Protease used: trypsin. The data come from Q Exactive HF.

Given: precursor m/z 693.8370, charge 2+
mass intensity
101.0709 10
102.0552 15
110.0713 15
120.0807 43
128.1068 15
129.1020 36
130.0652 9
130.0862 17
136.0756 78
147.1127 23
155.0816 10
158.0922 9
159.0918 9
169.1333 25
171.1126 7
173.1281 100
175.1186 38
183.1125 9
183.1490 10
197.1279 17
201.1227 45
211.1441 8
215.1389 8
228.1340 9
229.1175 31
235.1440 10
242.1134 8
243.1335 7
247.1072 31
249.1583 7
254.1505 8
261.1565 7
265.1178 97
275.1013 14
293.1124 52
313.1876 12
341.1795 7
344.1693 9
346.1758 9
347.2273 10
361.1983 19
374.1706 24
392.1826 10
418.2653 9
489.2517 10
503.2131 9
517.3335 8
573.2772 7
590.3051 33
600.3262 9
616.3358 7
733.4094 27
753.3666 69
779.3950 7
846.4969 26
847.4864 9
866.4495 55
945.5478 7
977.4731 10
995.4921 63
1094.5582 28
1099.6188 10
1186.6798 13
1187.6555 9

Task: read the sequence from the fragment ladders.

With m/z 693.8370 and charge 2+, the precursor has a neutral mass of 1385.659 Da.

From a start of water plus a proton (19.018), the y ions read from the C-terminal end:
y1 175.1186: +156.1008 = R
y2 361.1983: +186.0797 = W
y3 489.2517: +128.0534 = Q
y4 590.3051: +101.0534 = T
y5 753.3666: +163.0615 = Y
y6 866.4495: +113.0829 = L/I
y7 995.4921: +129.0426 = E
y8 1094.5582: +99.0661 = V
Mass difference, last y ion to MH+: 292.11 = maybe E + Y; order not shown

b series, N-terminal end first, starting from the mass of a proton (1.007):
b2 293.1124: +292.1051 = maybe E + Y; order not shown
b3 392.1826: +99.0702 = V

What the steps support is [292.1051 Da]VELYTQWR; they leave the rest open. Read L as L or I.

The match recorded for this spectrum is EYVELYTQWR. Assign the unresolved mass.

292.1051: EY, 292.106 by calculation
The peptide's calculated mass is 1385.662 Da.

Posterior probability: 0.99
Identified fragments:
imm(Q): 101.0709
a1: 102.0552
imm(Y): 136.0756
y1-NH3: 158.0922
imm(W): 159.0918
y1: 175.1186
internal-VE-CO: 201.1227
internal-EL-CO: 215.1389
internal-VE: 229.1175
internal-EL: 243.1335
a2: 265.1178
b2-H2O: 275.1013
b2: 293.1124
y2-NH3: 344.1693
y2: 361.1983
b3-H2O: 374.1706
b3: 392.1826
y3: 489.2517
b4-H2O: 503.2131
y4-NH3: 573.2772
y4: 590.3051
y5: 753.3666
y6: 866.4495
y7-H2O: 977.4731
y7: 995.4921
y8: 1094.5582